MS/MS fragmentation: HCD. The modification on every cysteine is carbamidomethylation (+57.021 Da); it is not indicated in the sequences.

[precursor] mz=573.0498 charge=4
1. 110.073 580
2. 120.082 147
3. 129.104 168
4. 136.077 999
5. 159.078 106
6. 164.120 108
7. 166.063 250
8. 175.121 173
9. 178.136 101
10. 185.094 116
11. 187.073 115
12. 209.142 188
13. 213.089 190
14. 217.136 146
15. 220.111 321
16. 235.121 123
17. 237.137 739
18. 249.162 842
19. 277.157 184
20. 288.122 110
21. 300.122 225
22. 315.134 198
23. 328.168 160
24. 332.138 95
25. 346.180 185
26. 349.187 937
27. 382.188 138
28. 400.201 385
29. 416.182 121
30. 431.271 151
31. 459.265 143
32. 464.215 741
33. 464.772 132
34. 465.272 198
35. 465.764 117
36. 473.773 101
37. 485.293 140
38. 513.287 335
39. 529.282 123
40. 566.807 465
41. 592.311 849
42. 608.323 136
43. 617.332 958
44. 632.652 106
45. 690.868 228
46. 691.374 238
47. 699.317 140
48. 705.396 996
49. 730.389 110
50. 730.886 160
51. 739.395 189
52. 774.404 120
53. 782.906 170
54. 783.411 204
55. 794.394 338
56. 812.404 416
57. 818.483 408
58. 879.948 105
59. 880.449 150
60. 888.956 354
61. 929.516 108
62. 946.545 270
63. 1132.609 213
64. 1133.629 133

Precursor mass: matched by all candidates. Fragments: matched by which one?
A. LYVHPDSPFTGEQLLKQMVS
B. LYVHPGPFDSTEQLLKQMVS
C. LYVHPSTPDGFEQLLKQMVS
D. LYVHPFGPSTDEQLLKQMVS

It is A, LYVHPDSPFTGEQLLKQMVS. Number of matched b and y ions: 16 for A, 9 for B, 10 for C and 9 for D.

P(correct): 99%
Ions assigned: {"464.215": "y4", "592.311": "y5", "705.396": "y6", "818.483": "y7", "946.545": "y8", "473.773": "y8++", "1132.609": "y10", "566.807": "y10++", "617.332": "y11++", "690.868": "y12++", "739.395": "y13++", "782.906": "y14++", "888.956": "y16++", "277.157": "b2", "513.287": "b4", "812.404": "b7", "929.516": "y8-NH3", "464.772": "y8-H2O++", "529.282": "y9-H2O++", "608.323": "y11-H2O++", "730.389": "y13-H2O++", "730.886": "y13-NH3++", "774.404": "y14-NH3++", "879.948": "y16-H2O++", "880.449": "y16-NH3++", "794.394": "b7-H2O", "249.162": "a2", "485.293": "a4", "159.078": "int TG", "185.094": "int SP", "187.073": "int GE", "209.142": "int VH-CO", "213.089": "int PD", "235.121": "int HP", "237.137": "int VH", "288.122": "int TGE", "300.122": "int PDS", "315.134": "int GEQ", "328.168": "int PFT-H2O", "346.180": "int PFT", "400.201": "int YVH", "416.182": "int TGEQ", "110.073": "immonium H", "120.082": "immonium F", "136.077": "immonium Y", "691.374": "y12++ isotope", "783.411": "y14++ isotope"}